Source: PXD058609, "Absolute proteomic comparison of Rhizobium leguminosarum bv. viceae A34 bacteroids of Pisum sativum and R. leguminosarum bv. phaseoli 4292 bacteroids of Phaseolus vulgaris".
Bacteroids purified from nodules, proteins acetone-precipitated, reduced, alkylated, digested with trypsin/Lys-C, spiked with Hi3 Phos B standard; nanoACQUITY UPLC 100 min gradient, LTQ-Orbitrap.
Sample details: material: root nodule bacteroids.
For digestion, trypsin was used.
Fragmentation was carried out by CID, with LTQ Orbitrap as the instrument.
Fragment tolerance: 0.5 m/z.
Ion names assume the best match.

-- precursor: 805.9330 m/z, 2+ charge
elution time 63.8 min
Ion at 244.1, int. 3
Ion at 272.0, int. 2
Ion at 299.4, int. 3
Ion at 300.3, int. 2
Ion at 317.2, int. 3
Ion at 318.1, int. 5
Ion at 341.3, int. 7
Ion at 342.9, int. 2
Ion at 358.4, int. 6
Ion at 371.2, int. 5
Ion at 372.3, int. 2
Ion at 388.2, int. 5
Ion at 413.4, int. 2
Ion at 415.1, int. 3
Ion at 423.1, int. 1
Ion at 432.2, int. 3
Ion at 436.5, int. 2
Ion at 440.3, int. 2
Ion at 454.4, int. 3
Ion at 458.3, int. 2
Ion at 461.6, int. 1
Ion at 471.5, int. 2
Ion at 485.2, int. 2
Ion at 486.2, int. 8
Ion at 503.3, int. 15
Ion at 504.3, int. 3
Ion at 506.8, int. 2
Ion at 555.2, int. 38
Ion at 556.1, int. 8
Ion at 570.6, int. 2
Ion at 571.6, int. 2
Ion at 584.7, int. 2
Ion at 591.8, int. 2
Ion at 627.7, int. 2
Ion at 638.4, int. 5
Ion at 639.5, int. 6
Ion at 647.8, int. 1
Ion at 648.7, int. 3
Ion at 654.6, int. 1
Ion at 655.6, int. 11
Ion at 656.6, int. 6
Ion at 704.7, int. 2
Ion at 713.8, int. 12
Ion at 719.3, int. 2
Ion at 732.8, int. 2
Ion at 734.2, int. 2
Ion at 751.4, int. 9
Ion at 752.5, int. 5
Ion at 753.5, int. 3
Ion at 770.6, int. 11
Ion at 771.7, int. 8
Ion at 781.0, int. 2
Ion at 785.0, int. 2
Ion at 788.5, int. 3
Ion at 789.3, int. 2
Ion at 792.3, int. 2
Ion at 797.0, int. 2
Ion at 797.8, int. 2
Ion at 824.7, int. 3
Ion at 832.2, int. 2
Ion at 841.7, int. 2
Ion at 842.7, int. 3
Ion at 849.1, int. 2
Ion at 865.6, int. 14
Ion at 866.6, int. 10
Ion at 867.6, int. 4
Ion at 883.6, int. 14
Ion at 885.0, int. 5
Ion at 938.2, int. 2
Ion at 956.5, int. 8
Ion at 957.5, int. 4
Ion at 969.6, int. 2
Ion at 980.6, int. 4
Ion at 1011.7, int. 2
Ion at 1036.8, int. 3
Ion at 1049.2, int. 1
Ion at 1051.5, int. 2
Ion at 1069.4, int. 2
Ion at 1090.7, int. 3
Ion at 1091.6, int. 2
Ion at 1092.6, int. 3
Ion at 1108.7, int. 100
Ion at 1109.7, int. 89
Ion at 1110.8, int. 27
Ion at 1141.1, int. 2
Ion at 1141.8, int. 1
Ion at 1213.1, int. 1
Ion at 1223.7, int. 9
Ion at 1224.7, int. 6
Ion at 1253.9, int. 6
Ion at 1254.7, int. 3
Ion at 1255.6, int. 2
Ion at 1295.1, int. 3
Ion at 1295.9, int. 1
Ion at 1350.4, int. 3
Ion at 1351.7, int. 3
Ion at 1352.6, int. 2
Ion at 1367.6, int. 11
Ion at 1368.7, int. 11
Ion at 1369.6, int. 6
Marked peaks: 244.1 is y2 +PK | 358.4 is y3 +N | 471.5 is y4 +L | 655.6 is y6 +AL | 883.6 is y8 +ID | 1108.7 is y10 +PK | 555.2 is y10^2 | 1223.7 is y11 +D | 713.8 is y13^2 +MA | 317.2 is b3 +ANM | 388.2 is b4 +A | 503.3 is b5 +D | 956.5 is b9 | 1367.6 is b13 | 341.3 is y3-NH3 | 454.4 is y4-NH3 | 638.4 is y6-NH3 | 865.6 is y8-H2O | 1090.7 is y10-H2O | 371.2 is b4-NH3 | 486.2 is b5-NH3 | 770.6 is y7 or y14^2 | 797.0 is parent-H2O^2 | 504.3 is b5 M+1 | 957.5 is b9 M+1 | 1091.6 is y10-H2O M+1 | 1109.7 is y10 M+1 | 1224.7 is y11 M+1 | 1368.7 is b13 M+1
Top candidate: ANMADPKIDALLNPK
Chance of being right: 99%
Formula: C70H119N19O22S; Monoisotopic mass: 1609.8498 Da; Error: +1.0 ppm; Share of listed intensity explained: 64%; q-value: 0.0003; Order not fixed by the main ion series: A1-N2, P6-K7, I8-D9, A10-L11, P14-K15